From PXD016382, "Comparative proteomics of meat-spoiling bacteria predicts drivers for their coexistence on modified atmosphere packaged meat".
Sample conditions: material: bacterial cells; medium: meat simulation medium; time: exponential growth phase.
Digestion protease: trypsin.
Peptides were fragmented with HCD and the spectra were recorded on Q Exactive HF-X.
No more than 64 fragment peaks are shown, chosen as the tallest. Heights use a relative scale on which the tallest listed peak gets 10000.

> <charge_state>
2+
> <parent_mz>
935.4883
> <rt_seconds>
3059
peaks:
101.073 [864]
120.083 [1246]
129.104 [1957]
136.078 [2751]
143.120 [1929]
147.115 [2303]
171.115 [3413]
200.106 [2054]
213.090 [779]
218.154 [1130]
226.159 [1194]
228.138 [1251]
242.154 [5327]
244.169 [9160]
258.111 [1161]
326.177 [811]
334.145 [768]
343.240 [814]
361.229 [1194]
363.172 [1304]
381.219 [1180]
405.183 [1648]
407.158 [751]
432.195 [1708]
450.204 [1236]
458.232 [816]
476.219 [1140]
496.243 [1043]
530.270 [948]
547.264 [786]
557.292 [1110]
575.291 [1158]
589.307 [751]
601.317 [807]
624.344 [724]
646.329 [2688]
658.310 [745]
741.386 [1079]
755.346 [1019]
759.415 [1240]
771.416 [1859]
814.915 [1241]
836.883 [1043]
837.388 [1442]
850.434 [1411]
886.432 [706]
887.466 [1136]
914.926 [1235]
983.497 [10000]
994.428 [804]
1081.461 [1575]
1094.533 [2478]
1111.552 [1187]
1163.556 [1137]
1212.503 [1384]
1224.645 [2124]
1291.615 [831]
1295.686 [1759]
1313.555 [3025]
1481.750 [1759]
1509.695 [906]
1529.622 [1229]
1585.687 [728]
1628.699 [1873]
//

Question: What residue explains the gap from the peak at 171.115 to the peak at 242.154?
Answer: The match is alanine (A): gap 71.039, residue mass 71.037.

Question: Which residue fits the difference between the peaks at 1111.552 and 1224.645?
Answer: For a gap of 113.093, the match is leucine or isoleucine (L/I), with residue mass 113.084.

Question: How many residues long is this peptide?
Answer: It contains 17 residues.

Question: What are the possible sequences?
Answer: {"AVAFGEALQPDFKDYAK": 0.99}

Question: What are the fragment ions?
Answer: y1 = 147.12, y2 = 218.15, y3 = 381.22, y4 = 496.24, y5 = 624.34, y6 = 771.42, y8 = 983.50, y9 = 1111.55, y10 = 1224.65, y11 = 1295.69, y13 = 1481.75, y14++ = 814.92, y15++ = 850.43, b2 = 171.12, b3 = 242.15, b6 = 575.29, b7 = 646.33, b8 = 759.42, y1-H2O = 129.10, y9-NH3 = 1094.53, a2 = 143.12, int PD = 213.09, int GEA = 258.11, int FGE = 334.15, int AFGE = 405.18, immonium Q = 101.07, immonium F = 120.08, immonium Y = 136.08
Probable second peptide in the scan: ETLNVTMSEMDEEVSR (2+, m/z 935.43): b4 = 458.23, y8 = 994.43, y9 = 1081.46, y10 = 1212.50, y11 = 1313.56